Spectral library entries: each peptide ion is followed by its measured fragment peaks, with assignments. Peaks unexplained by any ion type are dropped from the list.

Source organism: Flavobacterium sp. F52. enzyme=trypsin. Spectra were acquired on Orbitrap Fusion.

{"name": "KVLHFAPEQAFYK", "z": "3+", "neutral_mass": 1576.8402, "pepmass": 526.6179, "ions": [[304.681, 139, "b5-NH3++"], [313.197, 103, "b5++"], [348.710, 150, "b6++"], [355.161, 81, "internal PEQ"], [398.215, 82, "internal LHF"], [426.200, 79, "internal APEQ"], [441.720, 631, "y7++"], [457.241, 182, "y3"], [461.286, 287, "b4-NH3"], [461.759, 144, "b8++"], [477.231, 94, "y8++"], [478.313, 622, "b4"], [517.271, 118, "b9-NH3++"], [528.277, 272, "y4"], [573.261, 144, "internal PEQAF"], [597.384, 89, "a5"], [619.301, 107, "y10++"], [625.379, 120, "b5"], [639.309, 95, "y5-NH3"], [656.339, 379, "y5"], [668.422, 67, "a6"], [679.385, 177, "b6-NH3"], [696.418, 452, "b6"], [725.380, 99, "y12++"], [725.876, 155, "y12++ iso1"], [736.322, 134, "internal PEQAFY"], [768.366, 79, "y6-NH3"], [785.377, 365, "y6"], [882.432, 1000, "y7"], [953.472, 150, "y8"], [1100.547, 67, "y9"]]}
Est. probability: 0.99

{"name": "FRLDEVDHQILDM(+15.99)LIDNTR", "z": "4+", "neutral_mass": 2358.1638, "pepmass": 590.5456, "ions": [[373.180, 41, "y3-NH3"], [376.151, 58, "internal LDM(+15.99)"], [390.211, 99, "y3"], [505.233, 1000, "y4"], [506.746, 49, "b8++"], [515.257, 54, "b4-NH3"], [543.595, 38, "b13+++"], [570.773, 353, "b9++"], [574.546, 191, "precursor-CH4SO++++"], [574.795, 207, "precursor-CH4SO++++ iso1"], [618.318, 575, "y5"], [627.315, 235, "b10++"], [627.818, 255, "b10++ iso1"], [661.327, 35, "b5"], [683.855, 187, "b11++"], [731.402, 90, "y6"], [741.369, 608, "b12++"], [814.889, 529, "b13++"], [871.425, 113, "b14++"]]}
Est. probability: 0.99